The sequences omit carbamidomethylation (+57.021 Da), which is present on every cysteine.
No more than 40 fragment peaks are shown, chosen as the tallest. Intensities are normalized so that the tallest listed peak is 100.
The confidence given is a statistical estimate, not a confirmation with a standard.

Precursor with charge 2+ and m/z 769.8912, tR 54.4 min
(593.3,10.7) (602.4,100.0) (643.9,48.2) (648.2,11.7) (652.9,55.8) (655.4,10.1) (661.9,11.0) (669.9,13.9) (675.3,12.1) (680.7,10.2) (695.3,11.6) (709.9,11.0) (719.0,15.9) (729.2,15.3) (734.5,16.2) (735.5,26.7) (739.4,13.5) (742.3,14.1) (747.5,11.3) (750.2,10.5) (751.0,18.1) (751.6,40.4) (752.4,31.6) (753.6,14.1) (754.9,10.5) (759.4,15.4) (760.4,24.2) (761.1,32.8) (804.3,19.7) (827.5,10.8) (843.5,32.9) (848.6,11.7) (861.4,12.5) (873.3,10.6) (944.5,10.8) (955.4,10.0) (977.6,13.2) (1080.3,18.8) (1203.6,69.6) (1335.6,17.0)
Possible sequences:
1. SFTPEEISAM(ox)ILGK 0.99
Modifications: oxidation on M10
Calculated mass: 1537.7698 Da
Precursor error: -1.3 ppm
Cleavages seen: 7 of 13
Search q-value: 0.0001
Measured neutral mass: 1537.768 Da
Order not fixed by the main ion series: S1-F2, P4-E5, A9-L12, G13-K14
Explained peaks:
- y11 2+, 602.4
- y6, 648.2
- y12 2+, 652.9
- y7, 735.5
- parent-H2O 2+, 761.1
- b7, 804.3
- y8, 848.6
- b8-H2O, 873.3
- b9-H2O, 944.5
- y9, 977.6
- y11, 1203.6
- b12, 1335.6

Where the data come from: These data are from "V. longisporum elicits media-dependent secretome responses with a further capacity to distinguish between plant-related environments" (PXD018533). The analysed material came from Verticillium longisporum. The study compares the secreted proteins (exoproteome) of the vascular plant pathogen Verticillium longisporum grown in different media, including non-plant media, pectin-rich simulated xylem medium and xylem sap extracted from Brassica napus. Pre-grown mycelium was shifted into each medium for four days, and supernatant proteins were analysed by gel-based label-free LC-MS/MS. The proteins had been digested by trypsin. Precursors were fragmented using CID; instrument: LTQ Orbitrap Velos. Expect fragment mass errors of up to 0.5 m/z.